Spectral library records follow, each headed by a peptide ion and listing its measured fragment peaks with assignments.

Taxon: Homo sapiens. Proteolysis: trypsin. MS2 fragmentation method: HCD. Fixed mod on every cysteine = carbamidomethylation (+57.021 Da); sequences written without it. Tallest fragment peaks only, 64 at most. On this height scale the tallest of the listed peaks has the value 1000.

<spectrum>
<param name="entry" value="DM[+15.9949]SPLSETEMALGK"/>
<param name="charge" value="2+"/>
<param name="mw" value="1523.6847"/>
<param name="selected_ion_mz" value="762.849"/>
<mass_to_charge>110.0719 112.0874 120.0813 129.1027 130.0658 130.0868 136.0762 143.1183 147.1133 157.0979 159.0926 171.0770 171.1134 175.1195 182.0454 183.1499 185.0927 186.1241 199.0715 201.1238 204.1349 211.1441 213.1260 219.1503 226.1196 246.0441 262.1404 263.0703 280.1667 286.1048 298.1766 317.2202 332.0919 350.1023 388.2569 423.2369 432.2476 519.3002 588.3069 622.8126 642.3893 648.3379 649.2592 663.3716 690.3518 708.3283 734.3188 745.3352 749.3887 750.3804 756.3491 764.8373 765.3418 765.8417 808.3824 821.8889 822.3853 859.3899 878.4349 965.4646 1078.5457 1175.6012 1262.6320 1277.5873</mass_to_charge>
<ab>495 94 574 544 205 318 464 99 479 93 99 200 86 499 636 325 113 90 198 142 397 208 109 84 87 218 241 1000 230 285 101 204 135 329 141 97 117 161 302 106 157 93 85 165 90 85 93 109 230 91 101 162 431 543 89 148 189 139 203 570 163 565 220 98</ab>
<annotation>"" "" "" "y1-H2O" "" "y1-NH3" "" "" "y1" "" "" "" "" "" "" "" "" "y2-H2O" "b2-CH4SO" "" "y2" "" "" "" "" "" "" "b2" "internal-SPL-H2O" "b3-CH4SO" "internal-SPL" "y3" "b3-H2O" "b3" "y4" "" "" "y5" "y11++" "y12-H2O++" "" "y6" "" "" "" "" "" "" "y7" "" "" "" "" "" "" "" "" "" "y8" "y9" "y10" "y11" "y12" ""</annotation>
</spectrum>
Reliability: 99%

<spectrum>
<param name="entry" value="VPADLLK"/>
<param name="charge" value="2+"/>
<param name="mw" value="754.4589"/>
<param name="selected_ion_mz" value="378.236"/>
<mass_to_charge>55.0551 56.0504 69.0708 70.0660 72.0816 74.0609 84.0452 84.0816 86.0972 87.0563 101.1078 102.0558 110.0720 112.0875 120.0814 129.1028 130.0869 136.0765 141.1028 143.1185 147.1134 157.1337 169.0982 169.1342 171.1134 175.1194 183.1497 185.1658 197.0933 197.1291 201.1235 211.1441 223.1567 226.1559 229.1195 244.1669 251.1517 252.1104 260.1972 266.1520 268.1668 275.1708 284.1248 288.2043 294.1457 296.1615 300.1547 309.1571 323.1484 328.7036 355.8063 360.8288 369.2154 373.2831 397.2094 482.2992 486.2944 488.3081 506.3136 510.2945 526.2767 559.3469 639.3616 656.3993</mass_to_charge>
<ab>67 37 23 569 1000 49 56 316 603 19 16 52 144 23 91 181 108 34 75 38 175 24 55 109 30 91 41 37 21 54 23 18 30 29 19 39 22 31 40 25 85 18 100 38 28 23 37 21 19 478 20 18 46 37 108 25 36 37 23 33 54 103 22 104</ab>
<annotation>"" "" "" "immonium P" "immonium V" "" "" "immonium K-NH3" "immonium L/I" "" "immonium K" "" "" "" "" "y1-H2O" "y1-NH3" "" "internal-PA-CO" "" "y1" "" "internal-PA" "a2" "" "" "" "" "" "b2" "internal-DL-CO" "" "" "" "internal-DL" "" "" "" "y2" "" "b3" "" "internal-PAD" "" "" "" "internal-ADL" "" "" "y6++" "" "" "" "y3" "internal-PADL" "" "" "y4" "" "internal-PADLL" "" "y5" "" "y6"</annotation>
</spectrum>
Reliability: 99%

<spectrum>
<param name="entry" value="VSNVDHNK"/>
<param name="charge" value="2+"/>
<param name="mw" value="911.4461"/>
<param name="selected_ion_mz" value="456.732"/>
<mass_to_charge>70.0660 72.0816 72.0860 74.0611 84.0452 84.0816 86.0972 87.0561 87.0801 101.1081 102.0557 110.0718 112.0874 128.0714 129.1028 130.0869 143.1190 147.1134 152.0571 158.0928 159.1138 167.0820 175.1199 183.1503 186.1251 187.1093 195.0771 214.0505 230.0823 230.1510 246.1567 248.1620 259.0772 261.1584 262.1420 273.1367 283.1431 322.1898 325.2124 373.1776 374.1076 374.2415 393.1493 393.2172 394.8603 398.2170 407.2000 412.8858 416.2053 424.7128 428.2658 438.2398 438.7640 438.8271 439.2427 440.2281 513.2471 612.3151 621.2609 635.2579 685.2665 720.3339 726.3614 813.3967</mass_to_charge>
<ab>266 655 37 46 125 1000 106 100 62 97 88 210 149 75 806 135 39 350 47 42 132 112 150 68 56 77 232 45 39 92 115 106 79 71 70 79 38 74 123 39 54 37 61 87 84 69 71 39 86 138 55 80 38 60 156 120 60 51 88 76 44 70 57 48</ab>
<annotation>"" "immonium V" "" "" "" "immonium K-NH3" "" "immonium N" "" "immonium K" "" "immonium H" "" "" "y1-H2O" "y1-NH3" "" "y1" "" "" "a2" "" "" "" "" "b2" "" "" "" "" "" "" "" "y2" "" "" "b3-H2O" "" "" "" "" "" "" "" "" "y3" "y7++" "" "" "" "" "" "" "" "" "" "y4" "y5" "" "" "" "" "y6" "y7"</annotation>
</spectrum>
Reliability: 99%

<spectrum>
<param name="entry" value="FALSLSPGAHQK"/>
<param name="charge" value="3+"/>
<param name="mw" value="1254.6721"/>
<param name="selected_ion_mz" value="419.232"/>
<mass_to_charge>87.1005 102.0558 110.0719 112.0875 120.0813 129.1028 130.0869 136.0762 147.1134 157.1340 158.0928 173.1290 175.1195 183.1136 185.1290 185.1654 191.1185 197.1294 201.1239 206.1274 207.1131 218.1495 219.1134 254.1502 257.1624 258.1445 260.1970 262.1524 262.6695 266.1252 272.1603 274.1880 276.1696 286.1220 288.1605 288.2039 294.1819 296.1974 314.1154 319.1754 335.1844 362.6912 363.1811 375.2370 401.2252 411.2477 412.2399 414.2729 483.2713 490.2639 491.2408 509.2480 524.3315 540.2900 579.1735 619.3342 620.3292 623.3484 624.3448 637.3424 724.3755 737.4300 739.4162 924.4928</mass_to_charge>
<ab>80 44 160 44 1000 166 94 89 146 105 39 262 232 27 45 143 261 30 216 154 31 30 161 33 27 48 45 77 88 39 29 135 28 53 30 35 40 34 29 207 31 51 56 77 36 292 73 75 27 90 43 34 126 86 36 28 27 35 79 281 129 51 27 38</ab>
<annotation>"" "" "immonium H" "" "immonium F" "y1-H2O" "y1-NH3" "" "y1" "internal-AL-CO" "" "internal-LS-CO" "" "internal-LS-H2O" "internal-AL" "" "a2" "" "internal-LS" "" "" "" "b2" "internal-ALS-H2O" "y2-H2O" "y2-NH3" "" "" "" "internal-HQ" "internal-ALS" "" "" "" "" "" "" "" "" "y6++" "" "y7++" "internal-PGAH" "" "" "" "" "" "y4" "" "internal-PGAHQ" "" "" "y5" "" "" "" "" "" "y6" "y7" "" "" "y9"</annotation>
</spectrum>
Reliability: 99%

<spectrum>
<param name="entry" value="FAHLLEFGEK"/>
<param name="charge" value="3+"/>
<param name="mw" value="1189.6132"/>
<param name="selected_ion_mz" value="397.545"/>
<mass_to_charge>84.0452 84.0816 86.0972 88.0402 101.0718 102.0557 110.0719 120.0813 127.0508 129.1028 130.0867 136.0758 141.1025 142.1103 143.1183 145.0611 147.1133 169.0979 170.1049 171.1130 173.0563 173.1292 175.1196 179.6085 185.1657 197.1287 201.1240 209.1056 212.1038 213.1604 222.6270 223.1561 226.1191 240.1350 244.1295 251.1499 258.1455 261.1566 274.1891 276.1565 277.6766 285.8170 298.1408 307.8013 322.1871 325.8113 333.1788 343.8208 347.1922 356.1720 358.2096 359.2076 362.1845 380.1982 444.2474 469.2567 475.2681 477.1698 480.2491 589.3104 607.3220 634.2025 702.3969 720.4075</mass_to_charge>
<ab>74 215 1000 17 34 98 84 260 116 149 79 34 36 36 65 44 146 48 22 26 48 24 51 18 35 24 52 39 68 21 63 17 21 38 19 29 82 56 20 52 40 16 49 17 23 76 53 21 56 69 160 24 31 19 125 25 20 25 46 103 46 38 42 23</ab>
<annotation>"immonium E-H2O" "immonium K-NH3" "immonium L/I" "" "" "immonium E" "immonium H" "immonium F" "" "y1-H2O" "y1-NH3" "" "" "" "" "" "y1" "" "" "" "" "" "" "" "" "" "" "internal-AH" "" "" "" "internal-HL-CO" "" "" "" "internal-HL" "y2-H2O" "" "" "y2" "" "" "" "" "internal-AHL" "" "y3" "" "b6-H2O++" "b3" "" "" "" "" "" "b4" "" "" "y4" "" "" "" "" ""</annotation>
</spectrum>
Reliability: 99%